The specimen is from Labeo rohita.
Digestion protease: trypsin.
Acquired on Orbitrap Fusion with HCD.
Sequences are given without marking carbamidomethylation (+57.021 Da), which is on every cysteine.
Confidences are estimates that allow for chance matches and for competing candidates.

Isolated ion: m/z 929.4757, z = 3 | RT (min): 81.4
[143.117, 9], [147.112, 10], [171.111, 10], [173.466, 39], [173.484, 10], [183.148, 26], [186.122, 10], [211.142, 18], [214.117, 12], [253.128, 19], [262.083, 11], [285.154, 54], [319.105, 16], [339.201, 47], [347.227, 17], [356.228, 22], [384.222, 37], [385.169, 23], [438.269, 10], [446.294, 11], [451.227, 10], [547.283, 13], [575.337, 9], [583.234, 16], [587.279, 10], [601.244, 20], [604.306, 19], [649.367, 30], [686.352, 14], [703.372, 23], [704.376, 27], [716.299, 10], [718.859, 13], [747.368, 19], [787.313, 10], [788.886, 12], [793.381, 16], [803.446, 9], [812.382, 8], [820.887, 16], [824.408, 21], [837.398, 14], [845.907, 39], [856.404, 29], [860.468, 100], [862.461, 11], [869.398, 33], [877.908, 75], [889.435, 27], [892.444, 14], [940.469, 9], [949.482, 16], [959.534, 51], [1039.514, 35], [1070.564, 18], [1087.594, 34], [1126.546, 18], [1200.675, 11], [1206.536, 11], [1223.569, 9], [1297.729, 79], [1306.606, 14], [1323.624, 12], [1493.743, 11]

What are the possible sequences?
  AVNVYGVGEPSAESEPIQVGVEEVTVK (0.99)

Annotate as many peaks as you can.
860.468 (y8), 1297.729 (y12), 285.154 (b3), 959.534 (y9), 339.201 (PIQ internal), 384.222 (b4), 1087.594 (y10), 649.367 (y12^2), 889.435 (b9), 704.376 (y6), 183.148 (PI-CO internal), 385.169 (EPSA internal), 703.372 (b7), 356.228 (a4), 601.244 (PSAESE internal), 604.306 (b6), 1126.546 (b12-H2O), 1070.564 (y10-NH3), 211.142 (PI internal), 347.227 (y3), 949.482 (y18^2), 686.352 (b7-NH3), 892.444 (y17-NH3^2), 547.283 (b5), 214.117 (VN internal), 446.294 (y4), 1200.675 (y11), 186.122 (VN-CO internal), 171.111 (b2), 587.279 (b6-NH3), 438.269 (PIQV internal), 147.112 (y1), 803.446 (y7), 143.117 (a2), 575.337 (y5)

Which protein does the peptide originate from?
Myosin light chain kinase, smooth muscle (ROHU_036044, A0A498NP17), residues 468 to 494.

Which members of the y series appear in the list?
y1, y3, y4, y5, y6, y7, y8, y9, y10, y11, y12 and y18.

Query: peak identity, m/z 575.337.
The ion observed at m/z 575.337 is y5. It represents the last 5 residues (EVTVK), charge 1+.